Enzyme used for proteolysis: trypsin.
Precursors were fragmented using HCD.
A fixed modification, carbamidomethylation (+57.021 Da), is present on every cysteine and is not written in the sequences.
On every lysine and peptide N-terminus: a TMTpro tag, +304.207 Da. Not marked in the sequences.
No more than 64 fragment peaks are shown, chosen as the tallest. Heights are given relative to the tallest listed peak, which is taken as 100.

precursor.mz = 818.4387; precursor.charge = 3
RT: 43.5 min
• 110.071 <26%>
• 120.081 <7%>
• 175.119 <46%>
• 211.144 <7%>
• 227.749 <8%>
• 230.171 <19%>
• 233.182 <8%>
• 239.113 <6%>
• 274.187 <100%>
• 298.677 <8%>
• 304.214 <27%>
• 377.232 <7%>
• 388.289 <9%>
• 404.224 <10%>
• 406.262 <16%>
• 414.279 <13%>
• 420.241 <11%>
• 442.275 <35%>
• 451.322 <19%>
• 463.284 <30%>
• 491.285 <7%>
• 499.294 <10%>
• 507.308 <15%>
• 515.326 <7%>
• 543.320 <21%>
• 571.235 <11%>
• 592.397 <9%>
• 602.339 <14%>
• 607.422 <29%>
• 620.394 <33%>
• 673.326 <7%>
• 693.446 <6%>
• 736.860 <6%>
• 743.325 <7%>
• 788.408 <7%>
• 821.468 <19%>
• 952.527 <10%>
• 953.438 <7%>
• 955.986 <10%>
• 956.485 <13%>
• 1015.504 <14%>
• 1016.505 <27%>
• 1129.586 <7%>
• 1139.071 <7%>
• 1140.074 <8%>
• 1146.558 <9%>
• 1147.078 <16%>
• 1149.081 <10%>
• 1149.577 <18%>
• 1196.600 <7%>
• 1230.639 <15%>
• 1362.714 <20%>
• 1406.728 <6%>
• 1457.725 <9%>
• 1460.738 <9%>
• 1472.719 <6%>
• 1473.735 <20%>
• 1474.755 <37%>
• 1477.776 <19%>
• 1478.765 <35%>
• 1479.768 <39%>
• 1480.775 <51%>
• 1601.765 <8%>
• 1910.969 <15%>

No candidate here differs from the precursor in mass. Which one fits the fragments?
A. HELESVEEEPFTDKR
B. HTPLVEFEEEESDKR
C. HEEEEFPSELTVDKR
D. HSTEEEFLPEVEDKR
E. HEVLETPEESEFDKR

Answer: B

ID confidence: 90%
Labelled peaks: 110.071: imm(H), 120.081: imm(F), 175.119: y(1), 304.214: y(2)^2, 377.232: b(4)^2, 414.279: a(1), 442.275: b(1), 491.285: b(6)^2, 515.326: a(2), 543.320: b(2), 607.422: y(2), 736.860: y(9)^2, 955.986: y(13)^2, 956.485: y(13)^2+i, 1140.074: b(14)^2, 1196.600: y(7), 1472.719: y(9), 1601.765: y(10), 1910.969: y(13)